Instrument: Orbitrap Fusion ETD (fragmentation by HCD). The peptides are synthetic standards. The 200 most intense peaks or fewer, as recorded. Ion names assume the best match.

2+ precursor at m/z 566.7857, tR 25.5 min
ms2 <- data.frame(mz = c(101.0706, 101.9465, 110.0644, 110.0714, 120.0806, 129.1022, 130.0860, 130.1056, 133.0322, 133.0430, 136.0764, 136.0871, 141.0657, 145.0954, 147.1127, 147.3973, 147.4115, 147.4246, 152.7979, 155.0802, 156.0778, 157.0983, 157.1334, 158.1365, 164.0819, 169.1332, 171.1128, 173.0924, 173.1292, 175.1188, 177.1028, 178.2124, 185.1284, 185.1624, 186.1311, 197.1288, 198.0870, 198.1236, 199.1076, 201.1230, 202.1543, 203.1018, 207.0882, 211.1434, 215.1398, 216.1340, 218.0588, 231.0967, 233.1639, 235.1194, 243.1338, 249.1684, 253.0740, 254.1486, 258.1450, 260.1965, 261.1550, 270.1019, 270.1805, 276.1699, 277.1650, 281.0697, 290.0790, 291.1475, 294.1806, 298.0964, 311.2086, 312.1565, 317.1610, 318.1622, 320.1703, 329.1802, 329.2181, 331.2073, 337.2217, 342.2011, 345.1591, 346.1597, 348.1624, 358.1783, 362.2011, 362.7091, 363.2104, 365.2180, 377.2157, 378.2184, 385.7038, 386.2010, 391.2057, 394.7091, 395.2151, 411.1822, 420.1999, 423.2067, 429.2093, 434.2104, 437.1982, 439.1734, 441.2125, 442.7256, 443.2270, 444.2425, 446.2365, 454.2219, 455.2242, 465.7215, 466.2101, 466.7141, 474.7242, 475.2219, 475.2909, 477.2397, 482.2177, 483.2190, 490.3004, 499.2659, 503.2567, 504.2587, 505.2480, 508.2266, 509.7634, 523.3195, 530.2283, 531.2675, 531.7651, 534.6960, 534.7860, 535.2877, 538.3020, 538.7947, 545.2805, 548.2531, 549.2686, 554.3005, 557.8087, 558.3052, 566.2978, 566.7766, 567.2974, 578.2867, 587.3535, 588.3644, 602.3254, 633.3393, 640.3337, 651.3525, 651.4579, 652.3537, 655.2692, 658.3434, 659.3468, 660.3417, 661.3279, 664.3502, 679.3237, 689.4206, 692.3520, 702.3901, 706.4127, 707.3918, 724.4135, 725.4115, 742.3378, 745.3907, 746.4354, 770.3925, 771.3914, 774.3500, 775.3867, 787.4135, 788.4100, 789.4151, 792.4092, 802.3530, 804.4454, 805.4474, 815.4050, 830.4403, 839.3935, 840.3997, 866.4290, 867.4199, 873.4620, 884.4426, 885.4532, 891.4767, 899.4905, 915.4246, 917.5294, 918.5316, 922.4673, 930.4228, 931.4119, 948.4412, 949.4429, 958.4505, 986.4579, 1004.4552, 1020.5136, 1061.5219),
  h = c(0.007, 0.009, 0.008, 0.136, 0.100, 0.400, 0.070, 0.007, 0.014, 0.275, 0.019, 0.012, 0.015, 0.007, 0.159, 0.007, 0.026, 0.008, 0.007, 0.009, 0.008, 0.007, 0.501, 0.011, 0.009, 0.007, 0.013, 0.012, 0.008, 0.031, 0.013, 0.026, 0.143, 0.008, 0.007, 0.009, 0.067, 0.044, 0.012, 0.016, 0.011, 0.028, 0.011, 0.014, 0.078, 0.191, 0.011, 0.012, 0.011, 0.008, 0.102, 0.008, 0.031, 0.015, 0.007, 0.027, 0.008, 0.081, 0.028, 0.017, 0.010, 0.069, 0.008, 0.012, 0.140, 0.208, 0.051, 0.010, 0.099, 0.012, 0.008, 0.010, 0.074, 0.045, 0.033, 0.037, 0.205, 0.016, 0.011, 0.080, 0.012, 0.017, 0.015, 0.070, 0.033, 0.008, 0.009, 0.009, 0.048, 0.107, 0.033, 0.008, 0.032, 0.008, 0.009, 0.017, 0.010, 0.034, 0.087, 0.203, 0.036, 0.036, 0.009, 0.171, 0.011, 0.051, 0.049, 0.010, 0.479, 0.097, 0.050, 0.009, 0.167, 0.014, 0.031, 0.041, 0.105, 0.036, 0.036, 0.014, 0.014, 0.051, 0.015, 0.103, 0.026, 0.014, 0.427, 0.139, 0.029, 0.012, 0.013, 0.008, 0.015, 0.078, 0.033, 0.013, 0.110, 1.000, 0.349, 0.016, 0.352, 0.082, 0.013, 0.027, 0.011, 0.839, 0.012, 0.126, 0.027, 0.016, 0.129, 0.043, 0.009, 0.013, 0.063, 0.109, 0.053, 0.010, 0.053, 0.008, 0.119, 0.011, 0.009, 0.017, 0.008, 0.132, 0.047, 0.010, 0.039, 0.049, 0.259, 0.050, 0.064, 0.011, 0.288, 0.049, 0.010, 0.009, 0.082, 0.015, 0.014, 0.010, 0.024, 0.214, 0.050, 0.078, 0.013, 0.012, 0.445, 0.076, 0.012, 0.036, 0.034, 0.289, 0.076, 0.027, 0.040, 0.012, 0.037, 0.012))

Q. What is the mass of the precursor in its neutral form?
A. 1131.557 Da, from (m/z − 1.00728) × 2.

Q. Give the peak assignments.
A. [(110.0714, "immonium H"), (120.0806, "immonium F"), (129.1022, "y1-H2O"), (130.0860, "y1-NH3"), (130.1056, "y1-H2O M+1"), (133.0430, "immonium C(cam)"), (147.1127, "y1"), (157.1334, "a2"), (158.1365, "a2 M+1"), (185.1284, "b2"), (186.1311, "b2 M+1"), (211.1434, "PL internal"), (235.1194, "HP internal"), (270.1019, "C[Carbamidomethyl]H-CO internal"), (276.1699, "y2-H2O"), (294.1806, "y2"), (298.0964, "C[Carbamidomethyl]H internal"), (317.1610, "a3"), (318.1622, "a3 M+1"), (345.1591, "b3"), (346.1597, "b3 M+1"), (358.1783, "PLM[Oxidation] internal"), (362.7091, "y6-CH4SO++"), (363.2104, "y6-CH4SO++ M+1"), (377.2157, "y3-CH4SO"), (378.2184, "y3-CH4SO M+1"), (394.7091, "y6++"), (395.2151, "y6++ M+1"), (411.1822, "IC[Carbamidomethyl]H internal"), (420.1999, "b7++"), (423.2067, "y3-H2O"), (441.2125, "y3"), (442.7256, "y7-CH4SO++"), (443.2270, "y7-CH4SO++ M+1"), (454.2219, "a4"), (455.2242, "a4 M+1"), (466.2101, "y7-NH3++"), (466.7141, "y7-NH3++ M+1"), (474.7242, "y7++"), (475.2219, "y7++ M+1"), (482.2177, "b4"), (483.2190, "b4 M+1"), (490.3004, "y4-CH4SO"), (499.2659, "y8-CH4SO++"), (505.2480, "PLM[Oxidation]F internal"), (508.2266, "IC[Carbamidomethyl]HP internal"), (531.2675, "y8++"), (531.7651, "y8++ M+1"), (534.7860, "parent-CH4SO++"), (535.2877, "parent-CH4SO++ M+1"), (554.3005, "y4"), (566.7766, "parent++"), (587.3535, "y5-CH4SO"), (588.3644, "y5-CH4SO M+1"), (651.3525, "y5"), (652.3537, "y5 M+1"), (664.3502, "a6"), (692.3520, "b6"), (724.4135, "y6-CH4SO"), (725.4115, "y6-CH4SO M+1"), (775.3867, "b7-CH4SO"), (788.4100, "y6"), (789.4151, "y6 M+1"), (839.3935, "b7"), (840.3997, "b7 M+1"), (884.4426, "y7-CH4SO"), (885.4532, "y7-CH4SO M+1"), (922.4673, "b8-CH4SO"), (931.4119, "y7-NH3"), (948.4412, "y7"), (949.4429, "y7 M+1"), (958.4505, "a8"), (986.4579, "b8"), (1061.5219, "y8")]

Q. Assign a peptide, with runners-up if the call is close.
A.
* AIC[Carbamidomethyl]HPLM[Oxidation]FK (confidence 0.99)